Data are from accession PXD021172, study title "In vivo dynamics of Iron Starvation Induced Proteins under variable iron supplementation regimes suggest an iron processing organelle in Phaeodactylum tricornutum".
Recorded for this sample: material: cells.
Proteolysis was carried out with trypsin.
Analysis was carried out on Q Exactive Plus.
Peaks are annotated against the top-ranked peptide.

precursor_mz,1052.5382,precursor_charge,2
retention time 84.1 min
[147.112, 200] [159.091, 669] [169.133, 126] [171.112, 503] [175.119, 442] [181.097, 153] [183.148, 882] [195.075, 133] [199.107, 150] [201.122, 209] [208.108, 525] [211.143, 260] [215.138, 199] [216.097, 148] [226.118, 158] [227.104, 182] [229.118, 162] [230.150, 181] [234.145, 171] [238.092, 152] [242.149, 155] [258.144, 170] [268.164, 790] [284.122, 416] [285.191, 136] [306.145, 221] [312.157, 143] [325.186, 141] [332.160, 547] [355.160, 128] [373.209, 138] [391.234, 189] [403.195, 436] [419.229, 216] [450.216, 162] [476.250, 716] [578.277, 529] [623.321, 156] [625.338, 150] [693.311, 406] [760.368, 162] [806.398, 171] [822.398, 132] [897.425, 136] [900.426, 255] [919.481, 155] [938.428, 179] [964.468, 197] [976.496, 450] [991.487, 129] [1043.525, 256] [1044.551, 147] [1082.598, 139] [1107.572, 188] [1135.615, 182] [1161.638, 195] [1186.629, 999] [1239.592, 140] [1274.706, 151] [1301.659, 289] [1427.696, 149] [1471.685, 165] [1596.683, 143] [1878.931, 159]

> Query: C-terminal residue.
K = lysine.

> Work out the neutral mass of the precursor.
The calculation (m/z − 1.00728) × 2 returns 2103.062 Da.

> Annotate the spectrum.
ion	m/z
y1	147.112
y2	234.145
y4	450.216
y6	578.277
y7	693.311
y8	806.398
y9	919.481
y10	976.496
y12	1186.629
y13	1301.659
y18	1878.931
b2	226.118
b2-H2O	208.108
b3-NH3	306.145
b4-NH3	419.229
b5-NH3	476.250
b6-NH3	623.321
b8-H2O	900.426
parent-H2O^2	1043.525
internal GAS	216.097
internal PLG	268.164

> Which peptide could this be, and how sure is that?
- QPPLGFYDPLGLLDGASESK [almost certain, 99%]

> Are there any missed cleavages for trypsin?
Missed cleavages: none.

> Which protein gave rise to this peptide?
Protein fucoxanthin chlorophyll a/c protein (Lhcf10, B7G5B6), residues 40 to 59.

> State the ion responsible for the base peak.
The identity of the m/z 1186.629 peak is y12: the last 12 residues (PLGLLDGASESK), charge 1+.

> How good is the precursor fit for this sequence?
From the calculated m/z, 1052.5335, an error of +4.5 ppm follows.